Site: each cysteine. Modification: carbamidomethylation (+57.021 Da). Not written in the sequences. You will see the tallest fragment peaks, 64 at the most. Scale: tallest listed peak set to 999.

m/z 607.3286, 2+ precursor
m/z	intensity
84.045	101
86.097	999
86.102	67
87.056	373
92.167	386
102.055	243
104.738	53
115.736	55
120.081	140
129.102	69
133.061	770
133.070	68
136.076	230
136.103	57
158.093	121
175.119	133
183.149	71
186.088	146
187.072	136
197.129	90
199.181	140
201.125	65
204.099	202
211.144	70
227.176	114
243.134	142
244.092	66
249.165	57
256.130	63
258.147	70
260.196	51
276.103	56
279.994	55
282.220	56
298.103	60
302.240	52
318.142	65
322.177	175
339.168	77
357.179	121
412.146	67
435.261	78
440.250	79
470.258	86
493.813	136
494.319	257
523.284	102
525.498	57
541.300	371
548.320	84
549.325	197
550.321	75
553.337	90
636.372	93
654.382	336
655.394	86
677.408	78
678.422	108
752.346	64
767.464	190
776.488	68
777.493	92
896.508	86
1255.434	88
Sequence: TPSALAILENAN
Confidence: 99%
Other possibilities: none close
Elemental formula: C52H88N14O19
Monoisotopic mass: 1212.6350 Da
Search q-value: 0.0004
Protein's organism: Mus musculus
Stretches of unproven order: T1-A4
Peaks accounted for: {"E-H2O immonium": 84.05, "L/I immonium": 86.10, "N immonium": 87.06, "E immonium": 102.06, "y1": 133.06, "y2-H2O": 186.09, "y2-NH3": 187.07, "internal-IL-CO": 199.18, "y2": 204.10, "internal-IL": 227.18, "internal-LE": 243.13, "internal-EN": 244.09, "internal-PSA": 256.13, "a3": 258.15, "y3": 318.14, "b4-H2O": 339.17, "b4": 357.18, "internal-PSALA": 440.25, "b5": 470.26, "b6-H2O": 523.28, "b6": 541.30, "internal-PSALAI": 553.34, "b7-H2O": 636.37, "b7": 654.38, "b8": 767.46, "b9": 896.51}

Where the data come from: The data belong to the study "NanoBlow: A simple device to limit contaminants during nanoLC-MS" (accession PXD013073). This sample is of Mus musculus origin. Experimental condition: material: brain tryptic digest; dose: 100 ng peptide injected. Protease used: trypsin. For these measurements the instrument was Q Exactive and fragmentation was done by HCD.